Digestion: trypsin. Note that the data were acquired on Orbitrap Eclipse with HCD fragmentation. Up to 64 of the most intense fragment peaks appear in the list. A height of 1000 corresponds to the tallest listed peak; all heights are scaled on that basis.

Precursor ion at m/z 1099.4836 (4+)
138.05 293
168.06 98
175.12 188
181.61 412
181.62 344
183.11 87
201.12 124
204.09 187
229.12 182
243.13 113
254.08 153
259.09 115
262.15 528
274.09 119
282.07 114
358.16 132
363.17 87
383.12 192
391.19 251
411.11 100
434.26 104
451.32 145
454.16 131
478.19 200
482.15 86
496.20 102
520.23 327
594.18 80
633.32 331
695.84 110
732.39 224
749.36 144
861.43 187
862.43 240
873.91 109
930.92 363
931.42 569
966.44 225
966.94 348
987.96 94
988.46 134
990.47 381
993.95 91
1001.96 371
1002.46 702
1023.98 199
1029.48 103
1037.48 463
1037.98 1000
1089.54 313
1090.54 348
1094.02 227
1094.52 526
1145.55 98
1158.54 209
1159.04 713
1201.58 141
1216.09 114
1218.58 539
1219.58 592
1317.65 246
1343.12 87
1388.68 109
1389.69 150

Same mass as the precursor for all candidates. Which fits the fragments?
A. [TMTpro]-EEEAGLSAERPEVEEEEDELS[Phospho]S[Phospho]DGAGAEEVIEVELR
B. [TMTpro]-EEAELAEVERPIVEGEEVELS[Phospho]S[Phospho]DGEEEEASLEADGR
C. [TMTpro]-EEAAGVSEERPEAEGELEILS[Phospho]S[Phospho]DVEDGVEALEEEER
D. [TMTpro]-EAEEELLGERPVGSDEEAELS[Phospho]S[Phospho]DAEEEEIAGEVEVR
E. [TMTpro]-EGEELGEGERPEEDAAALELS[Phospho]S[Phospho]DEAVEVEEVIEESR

E, that is, [TMTpro]-EGEELGEGERPEEDAAALELS[Phospho]S[Phospho]DEAVEVEEVIEESR. Per candidate, the matched b and y ions number 2 for A, 2 for B, 3 for C, 2 for D and 21 for E.

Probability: 99%
Peaks accounted for: 175.12 y1, 262.15 y2, 358.16 int. EVE, 391.19 y3, 434.26 b1, 520.23 y4, 633.32 y5, 695.84 b10++, 732.39 y6, 749.36 b4, 861.43 y7, 930.92 b14++, 931.42 b14++ 13C, 966.44 b15++, 966.94 b15++ 13C, 990.47 y8, 1001.96 b16++, 1002.46 b16++ 13C, 1037.48 b17++, 1037.98 b17++ 13C, 1089.54 y9, 1090.54 y9 13C, 1094.02 b18++, 1094.52 b18++ 13C, 1158.54 b19++, 1218.58 y10, 1219.58 y10 13C, 1317.65 y11, 1388.68 y12, 1389.69 y12 13C